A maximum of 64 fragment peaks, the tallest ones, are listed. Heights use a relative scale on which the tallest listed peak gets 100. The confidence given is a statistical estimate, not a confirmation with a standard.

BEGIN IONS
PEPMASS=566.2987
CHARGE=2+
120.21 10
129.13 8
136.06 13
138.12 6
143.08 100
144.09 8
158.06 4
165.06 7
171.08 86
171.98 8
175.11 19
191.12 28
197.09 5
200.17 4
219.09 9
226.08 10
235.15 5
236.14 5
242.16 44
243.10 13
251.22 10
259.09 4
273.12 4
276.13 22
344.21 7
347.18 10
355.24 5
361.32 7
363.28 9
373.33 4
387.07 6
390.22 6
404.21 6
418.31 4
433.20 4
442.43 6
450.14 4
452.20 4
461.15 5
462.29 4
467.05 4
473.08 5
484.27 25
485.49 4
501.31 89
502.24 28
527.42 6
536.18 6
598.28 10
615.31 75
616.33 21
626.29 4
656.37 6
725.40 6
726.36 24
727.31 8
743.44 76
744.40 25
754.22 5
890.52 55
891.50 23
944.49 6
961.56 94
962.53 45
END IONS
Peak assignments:
175.11: y(1)
404.21: y(3)
501.31: y(4)
251.22: y(4)²⁺
615.31: y(5)
743.44: y(6)
890.52: y(7)
242.16: b(2)
158.06: y(1)-NH3
484.27: y(4)-NH3
598.28: y(5)-NH3
725.40: y(6)-H2O
726.36: y(6)-NH3
363.28: y(6)-H2O²⁺
361.32: a(3)
502.24: y(4)+i
616.33: y(5)+i
727.31: y(6)-NH3+i
744.40: y(6)+i
891.50: y(7)+i
Potential peptides:
1. [+42.0106]-AKM[+15.9949]QNPTKR (confidence 70%)
2. AK[+42.0106]M[+15.9949]QNPTKR (confidence 30%)
Too few site-determining ions to place the modification firmly.
Observed mass: 1130.583 Da

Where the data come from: The analysed material came from Mus musculus. Sample conditions: strain: iRin37-WT (rat insulinoma cell line); material: cells, immunoprecipitated Cx37 gel band; genotype: doxycycline-inducible wild type Cx37; time: 24 h doxycycline induction; extract: Cx37 immunoprecipitation, in-gel trypsin digest. The instrument in this experiment was Orbitrap Fusion Lumos. Fragment m/z values are accurate only to about 0.5.